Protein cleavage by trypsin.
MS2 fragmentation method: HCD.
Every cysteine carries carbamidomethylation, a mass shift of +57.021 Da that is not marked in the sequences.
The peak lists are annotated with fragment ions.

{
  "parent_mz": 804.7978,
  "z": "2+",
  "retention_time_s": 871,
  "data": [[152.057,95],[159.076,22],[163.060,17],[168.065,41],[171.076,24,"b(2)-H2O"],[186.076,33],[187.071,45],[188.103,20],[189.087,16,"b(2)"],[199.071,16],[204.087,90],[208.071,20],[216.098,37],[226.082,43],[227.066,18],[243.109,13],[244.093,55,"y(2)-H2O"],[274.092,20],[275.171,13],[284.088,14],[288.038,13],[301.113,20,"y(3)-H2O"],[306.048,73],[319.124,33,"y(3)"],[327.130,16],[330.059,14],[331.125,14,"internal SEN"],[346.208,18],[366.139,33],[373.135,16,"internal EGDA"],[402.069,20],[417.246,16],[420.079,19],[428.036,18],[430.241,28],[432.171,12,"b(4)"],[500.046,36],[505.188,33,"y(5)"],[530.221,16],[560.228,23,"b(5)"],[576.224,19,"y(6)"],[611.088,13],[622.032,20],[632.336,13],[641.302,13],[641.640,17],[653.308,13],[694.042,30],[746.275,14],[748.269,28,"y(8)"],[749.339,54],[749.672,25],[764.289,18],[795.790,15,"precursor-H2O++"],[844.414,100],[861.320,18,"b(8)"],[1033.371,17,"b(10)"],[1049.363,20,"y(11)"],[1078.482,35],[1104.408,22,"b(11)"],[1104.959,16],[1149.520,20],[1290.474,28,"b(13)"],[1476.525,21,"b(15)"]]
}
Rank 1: TSENQGDEGDAGEGEN - high, 99%
Modified residues: none
Calculated mass: 1607.5819 Da
Precursor error: -0.5 ppm
Share of listed intensity explained: 25%
Backbone bonds with an ion: 8 of 15
Neutral mass: 1607.581 Da